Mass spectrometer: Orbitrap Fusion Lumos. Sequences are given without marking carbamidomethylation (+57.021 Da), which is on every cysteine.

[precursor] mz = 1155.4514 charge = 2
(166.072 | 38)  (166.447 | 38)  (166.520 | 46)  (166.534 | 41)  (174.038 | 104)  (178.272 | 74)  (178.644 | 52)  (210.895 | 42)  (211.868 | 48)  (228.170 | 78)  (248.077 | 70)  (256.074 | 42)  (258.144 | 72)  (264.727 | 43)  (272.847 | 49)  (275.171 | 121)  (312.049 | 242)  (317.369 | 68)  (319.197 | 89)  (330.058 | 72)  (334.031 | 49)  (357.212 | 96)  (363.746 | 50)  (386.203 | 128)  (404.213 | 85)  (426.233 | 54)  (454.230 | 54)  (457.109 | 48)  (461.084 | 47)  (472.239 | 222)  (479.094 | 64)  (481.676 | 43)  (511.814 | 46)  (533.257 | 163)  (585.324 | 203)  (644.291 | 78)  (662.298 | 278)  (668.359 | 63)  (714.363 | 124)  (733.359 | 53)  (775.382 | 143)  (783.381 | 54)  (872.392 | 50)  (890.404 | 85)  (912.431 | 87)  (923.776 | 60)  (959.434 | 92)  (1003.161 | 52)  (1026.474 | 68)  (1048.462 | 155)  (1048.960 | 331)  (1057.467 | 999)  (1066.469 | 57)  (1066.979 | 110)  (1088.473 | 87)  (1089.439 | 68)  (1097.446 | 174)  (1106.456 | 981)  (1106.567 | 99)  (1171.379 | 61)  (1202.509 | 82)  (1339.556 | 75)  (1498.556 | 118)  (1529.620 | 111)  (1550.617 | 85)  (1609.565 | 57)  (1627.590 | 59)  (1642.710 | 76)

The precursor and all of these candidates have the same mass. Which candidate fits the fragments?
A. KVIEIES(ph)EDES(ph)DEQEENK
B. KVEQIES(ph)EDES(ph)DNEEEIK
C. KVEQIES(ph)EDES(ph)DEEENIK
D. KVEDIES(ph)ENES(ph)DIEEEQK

Best fit: D

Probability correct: 99%
Peak assignments: 228.170 [b2], 258.144 [y2-NH3], 275.171 [y2], 357.212 [b3], 386.203 [y3-H2O], 404.213 [y3], 454.230 [b4-H2O], 472.239 [b4], 533.257 [y4], 585.324 [b5], 644.291 [y5-H2O], 662.298 [y5], 714.363 [b6], 775.382 [y6], 783.381 [b7-H3PO4], 872.392 [y7-H2O], 890.404 [y7], 912.431 [b8-H3PO4], 959.434 [y8-H3PO4], 1026.474 [b9-H3PO4], 1088.473 [y9-H3PO4], 1106.456 [parent-H3PO4^2+], 1202.509 [y10-H3PO4], 1498.556 [y12-H3PO4], 1550.617 [b13-H3PO4], 1627.590 [y13-H3PO4]